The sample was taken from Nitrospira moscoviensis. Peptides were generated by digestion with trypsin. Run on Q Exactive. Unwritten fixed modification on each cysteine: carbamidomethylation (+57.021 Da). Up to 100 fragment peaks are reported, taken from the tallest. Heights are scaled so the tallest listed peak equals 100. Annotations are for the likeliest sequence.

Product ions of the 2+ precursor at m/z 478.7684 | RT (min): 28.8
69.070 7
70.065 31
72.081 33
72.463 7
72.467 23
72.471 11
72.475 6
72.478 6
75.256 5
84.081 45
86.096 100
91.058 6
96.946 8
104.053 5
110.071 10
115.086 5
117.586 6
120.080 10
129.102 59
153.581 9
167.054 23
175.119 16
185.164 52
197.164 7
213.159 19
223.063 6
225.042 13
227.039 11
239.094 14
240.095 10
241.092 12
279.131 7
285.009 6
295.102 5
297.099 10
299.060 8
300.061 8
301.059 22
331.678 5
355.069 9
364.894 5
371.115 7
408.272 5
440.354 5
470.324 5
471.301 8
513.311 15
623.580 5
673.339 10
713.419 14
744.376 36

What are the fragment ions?
175.119 y1 +R
513.311 y5
673.339 y6 +C
744.376 y7 +A
213.159 b2 +IV
185.164 a2
70.065 immonium P
72.081 immonium V
86.096 immonium L/I

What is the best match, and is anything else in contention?
IVACGPLAR (99%)

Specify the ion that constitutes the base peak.
mz=86.096; ion=immonium L/I; description=the immonium ion of leucine or isoleucine

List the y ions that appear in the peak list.
y1, y5, y6 and y7.